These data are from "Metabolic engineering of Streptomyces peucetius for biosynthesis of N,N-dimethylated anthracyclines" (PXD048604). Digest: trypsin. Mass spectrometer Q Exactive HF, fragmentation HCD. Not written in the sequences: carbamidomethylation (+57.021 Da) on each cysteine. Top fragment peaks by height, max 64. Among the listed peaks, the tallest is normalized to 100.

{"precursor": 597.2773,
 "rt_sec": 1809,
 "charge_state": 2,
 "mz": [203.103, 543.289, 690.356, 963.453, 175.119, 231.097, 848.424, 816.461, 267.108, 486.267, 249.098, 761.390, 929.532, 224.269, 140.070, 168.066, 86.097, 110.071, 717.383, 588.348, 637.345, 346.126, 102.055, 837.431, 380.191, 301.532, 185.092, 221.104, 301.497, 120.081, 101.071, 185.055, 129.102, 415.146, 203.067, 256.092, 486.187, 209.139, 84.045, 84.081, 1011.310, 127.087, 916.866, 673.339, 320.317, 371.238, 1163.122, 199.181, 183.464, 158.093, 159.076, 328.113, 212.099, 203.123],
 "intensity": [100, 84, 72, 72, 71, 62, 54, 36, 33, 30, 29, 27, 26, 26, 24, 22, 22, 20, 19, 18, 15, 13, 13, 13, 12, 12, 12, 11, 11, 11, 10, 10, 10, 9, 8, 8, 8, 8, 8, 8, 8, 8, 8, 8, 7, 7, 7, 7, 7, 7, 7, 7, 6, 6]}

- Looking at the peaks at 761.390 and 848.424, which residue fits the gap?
  A residue mass of 87.032, that of serine (S), matches the observed gap of 87.034.

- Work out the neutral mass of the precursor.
  1192.540 Da; that is (m/z − 1.00728) times 2.

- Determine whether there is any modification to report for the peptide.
  No, none.

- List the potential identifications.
    TEDSAFGPVDR - firm, 99%

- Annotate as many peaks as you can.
  175.119 y1+, 486.267 y4+, 543.289 y5+, 690.356 y6+, 761.390 y7+, 848.424 y8+, 963.453 y9+, 231.097 b2+, 346.126 b3+, 158.093 y1-NH3+, 328.113 b3-H2O+, 415.146 b4-H2O+, 486.187 b5-H2O+, 203.103 a2+, 159.076 int. SA, 185.055 int. DS-H2O, 203.067 int. DS, 84.045 Imm-E-H2O, 102.055 Imm-E, 120.081 Imm-F

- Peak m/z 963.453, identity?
  At m/z 963.453: y9+, corresponding to the last 9 residues (DSAFGPVDR), charge 1+.

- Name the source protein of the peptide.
  Argininosuccinate synthase (argG, A0ABY6IEV7), residues 392 to 402.

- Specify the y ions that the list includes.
  y1, y4, y5, y6, y7, y8 and y9.